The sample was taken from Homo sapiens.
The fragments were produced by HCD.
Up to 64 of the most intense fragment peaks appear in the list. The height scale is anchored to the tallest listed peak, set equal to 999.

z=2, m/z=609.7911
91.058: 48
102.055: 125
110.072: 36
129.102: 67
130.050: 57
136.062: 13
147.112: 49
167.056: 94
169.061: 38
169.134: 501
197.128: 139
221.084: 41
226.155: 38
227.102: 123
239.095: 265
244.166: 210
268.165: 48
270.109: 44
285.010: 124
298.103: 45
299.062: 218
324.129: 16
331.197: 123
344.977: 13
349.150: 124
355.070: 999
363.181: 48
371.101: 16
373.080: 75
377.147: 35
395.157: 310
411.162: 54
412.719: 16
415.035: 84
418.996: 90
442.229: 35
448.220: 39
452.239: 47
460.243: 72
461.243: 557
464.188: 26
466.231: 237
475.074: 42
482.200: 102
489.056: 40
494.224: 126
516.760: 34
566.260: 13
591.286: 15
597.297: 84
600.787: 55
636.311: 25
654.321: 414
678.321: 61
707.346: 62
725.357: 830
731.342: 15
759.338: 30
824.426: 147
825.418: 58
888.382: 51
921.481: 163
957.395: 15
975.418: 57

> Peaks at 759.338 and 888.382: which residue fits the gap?
A residue mass of 129.043, that of glutamate (E), matches the observed gap of 129.044.

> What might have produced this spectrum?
{"(pyro)-QGEPVAGHESPK": "almost certain, 99%"}

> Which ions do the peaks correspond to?
y7 = 725.357; y9²⁺ = 461.243; int(PV-CO) = 169.134; y6 = 654.321; b4 = 395.157; a5 = 466.231; y2 = 244.166; y9 = 921.481; y8 = 824.426; int(PV) = 197.128; b5 = 494.224; imm(E) = 102.055; int(EP) = 227.102; y3 = 331.197; y5 = 597.297; y4 = 460.243; y1-H2O = 129.102; y7-H2O = 707.346; b10 = 975.418; prec-H2O²⁺ = 600.787; int(GHES) = 411.162; b9 = 888.382; y1 = 147.112; y7²⁺ = 363.181; int(PVA) = 268.165; y9-H2O²⁺ = 452.239; b3 = 298.103; a3 = 270.109; b2 = 169.061; y2-H2O = 226.155; imm(H) = 110.072; y4-H2O = 442.229; b4-H2O = 377.147; y10-H2O²⁺ = 516.760; b8 = 759.338; y6-H2O = 636.311; y8²⁺ = 412.719; int(GHE) = 324.129; a8 = 731.342; int(PVAGHE) = 591.286; b10-H2O = 957.395